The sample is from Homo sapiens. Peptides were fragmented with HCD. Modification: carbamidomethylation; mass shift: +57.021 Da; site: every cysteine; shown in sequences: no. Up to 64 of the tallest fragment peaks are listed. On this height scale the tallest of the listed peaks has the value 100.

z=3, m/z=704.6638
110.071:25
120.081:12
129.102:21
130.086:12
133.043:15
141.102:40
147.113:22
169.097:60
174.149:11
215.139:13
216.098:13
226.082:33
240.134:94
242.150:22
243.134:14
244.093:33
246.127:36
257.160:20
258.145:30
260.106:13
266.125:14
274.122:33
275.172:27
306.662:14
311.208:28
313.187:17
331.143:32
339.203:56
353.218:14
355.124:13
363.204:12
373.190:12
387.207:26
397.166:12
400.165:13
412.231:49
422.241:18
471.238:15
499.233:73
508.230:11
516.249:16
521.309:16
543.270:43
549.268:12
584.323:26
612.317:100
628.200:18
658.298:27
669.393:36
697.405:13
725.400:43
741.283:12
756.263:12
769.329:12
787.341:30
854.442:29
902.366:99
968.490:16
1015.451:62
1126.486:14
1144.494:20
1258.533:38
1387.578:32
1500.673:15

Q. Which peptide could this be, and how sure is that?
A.
1. PAAVCLLENELDEDMHQK (99%)

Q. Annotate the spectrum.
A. 110.071: H immonium | 129.102: y1-H2O | 130.086: y1-NH3 | 133.043: C(cam) immonium | 141.102: a2 | 147.113: y1 | 169.097: b2 | 215.139: internal LE-CO | 216.098: internal EN-CO | 226.082: internal EN-H2O | 240.134: b3 | 242.150: internal AAV | 243.134: internal LE | 244.093: internal EN | 246.127: internal CL-CO | 257.160: y2-H2O | 258.145: y2-NH3 | 260.106: internal VC | 266.125: internal HQ | 274.122: internal CL | 275.172: y2 | 311.208: a4 | 331.143: internal AVC | 339.203: b4 | 373.190: internal VCL | 387.207: internal CLL | 397.166: internal MHQ | 412.231: y3 | 471.238: a5 | 499.233: b5 | 508.230: y8^2+ | 516.249: internal CLLE | 543.270: y4 | 584.323: a6 | 612.317: b6 | 658.298: y5 | 697.405: a7 | 725.400: b7 | 769.329: y6-H2O | 787.341: y6 | 854.442: b8 | 902.366: y7 | 968.490: b9 | 1015.451: y8 | 1126.486: y9-H2O | 1144.494: y9 | 1258.533: y10 | 1387.578: y11 | 1500.673: y12

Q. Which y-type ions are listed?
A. y1, y2, y3, y4, y5, y6, y7, y8, y9, y10, y11 and y12.

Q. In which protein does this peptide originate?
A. Phenazine biosynthesis-like domain-containing protein (PBLD, P30039), residues 20 to 37.

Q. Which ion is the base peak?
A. The ion b6 accounts for m/z 612.317: the first 6 residues (PAAVCL), charge 1+.

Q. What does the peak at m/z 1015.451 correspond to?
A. The signal at m/z 1015.451 is annotated y8: the last 8 residues (LDEDMHQK), charge 1+.